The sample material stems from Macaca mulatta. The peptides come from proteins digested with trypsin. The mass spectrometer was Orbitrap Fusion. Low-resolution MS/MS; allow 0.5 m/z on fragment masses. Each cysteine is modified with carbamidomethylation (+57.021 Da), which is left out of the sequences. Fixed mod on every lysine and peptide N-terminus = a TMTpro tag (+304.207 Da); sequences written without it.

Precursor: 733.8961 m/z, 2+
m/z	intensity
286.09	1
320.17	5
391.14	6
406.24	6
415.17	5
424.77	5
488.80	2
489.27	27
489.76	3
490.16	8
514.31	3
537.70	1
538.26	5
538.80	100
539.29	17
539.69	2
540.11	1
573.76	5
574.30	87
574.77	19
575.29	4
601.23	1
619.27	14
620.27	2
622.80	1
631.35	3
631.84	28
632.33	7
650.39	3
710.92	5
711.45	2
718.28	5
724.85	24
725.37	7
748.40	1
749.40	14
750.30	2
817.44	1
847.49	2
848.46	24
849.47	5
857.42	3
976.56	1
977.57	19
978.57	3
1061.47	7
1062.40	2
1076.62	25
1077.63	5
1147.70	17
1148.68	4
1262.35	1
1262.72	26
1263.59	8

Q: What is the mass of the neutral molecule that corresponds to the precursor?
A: 1465.778 Da, from (m/z − 1.00728) × 2.

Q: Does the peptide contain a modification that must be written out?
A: No, none.

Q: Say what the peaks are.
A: y2 +DW (320.17), y3 +A (391.14), y5 +EV (619.27), y6 +V (718.28), y9 +PFV (1061.47), b1 +T (406.24), b3 +PF (650.39), b4 +V (749.40), b5 +V (848.46), b6 +E (977.57), b7 +V (1076.62), b8 +A (1147.70), b9 +D (1262.72), y5-H2O (601.23), b3-H2O (632.33), precursor-H2O^2 (724.85), y5+i (620.27), b4+i (750.30), b5+i (849.47), b6+i (978.57), y9+i (1062.40), b7+i (1077.63), b8+i (1148.68), b9+i (1263.59)

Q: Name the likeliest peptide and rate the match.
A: TPFVVEVADW 0.99

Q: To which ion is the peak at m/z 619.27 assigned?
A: Ion: y5. m/z: 619.27. Corresponds to the last 5 residues (EVADW), charge 1+.

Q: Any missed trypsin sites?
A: None were missed.